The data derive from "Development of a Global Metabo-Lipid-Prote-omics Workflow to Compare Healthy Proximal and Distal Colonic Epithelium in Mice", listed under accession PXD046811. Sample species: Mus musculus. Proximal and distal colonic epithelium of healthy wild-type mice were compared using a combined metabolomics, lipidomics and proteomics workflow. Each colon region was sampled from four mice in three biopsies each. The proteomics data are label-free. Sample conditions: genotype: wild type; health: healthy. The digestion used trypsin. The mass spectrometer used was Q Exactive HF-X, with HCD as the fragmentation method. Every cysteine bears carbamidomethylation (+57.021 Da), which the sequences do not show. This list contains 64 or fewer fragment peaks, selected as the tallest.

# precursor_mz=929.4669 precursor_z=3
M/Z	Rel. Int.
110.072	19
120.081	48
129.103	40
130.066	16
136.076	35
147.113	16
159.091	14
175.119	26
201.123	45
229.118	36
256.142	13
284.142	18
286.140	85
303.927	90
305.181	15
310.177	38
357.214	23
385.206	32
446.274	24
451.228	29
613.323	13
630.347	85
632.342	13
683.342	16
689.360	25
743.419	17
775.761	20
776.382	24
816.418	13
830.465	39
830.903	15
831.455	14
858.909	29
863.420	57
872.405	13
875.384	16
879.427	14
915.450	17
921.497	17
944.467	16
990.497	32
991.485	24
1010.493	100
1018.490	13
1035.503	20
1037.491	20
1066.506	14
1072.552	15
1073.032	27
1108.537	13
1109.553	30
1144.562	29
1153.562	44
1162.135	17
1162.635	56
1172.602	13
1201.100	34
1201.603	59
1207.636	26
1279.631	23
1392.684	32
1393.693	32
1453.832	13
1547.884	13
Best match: DLGVLDVAFHPTQPWVFSSGADGTIR at M+1
Confidence: 0.85
Competing matches: none of these (prob. 0.15)
PTMs: none; Calculated monoisotopic mass: 2784.3871 Da; Matched intensity: 46%; Bonds covered: 15 of 25; Protein: Ribosome biogenesis protein BOP1 (Bop1, P97452); Location: 704-729
Assignments:
110.072,H immonium
120.081,F immonium
159.091,W immonium
175.119,y1
201.123,a2
229.118,b2
256.142,int. PW-CO
284.142,int. PW
286.140,b3
357.214,a4
385.206,b4
446.274,y4
613.323,b6
632.342,y6
689.360,y7
776.382,y8
863.420,y9
1010.493,y10
1037.491,y19++
1109.553,y11
1144.562,y21++
1201.100,y22++
1201.603,y22++ isotope
1392.684,y13
1393.693,b13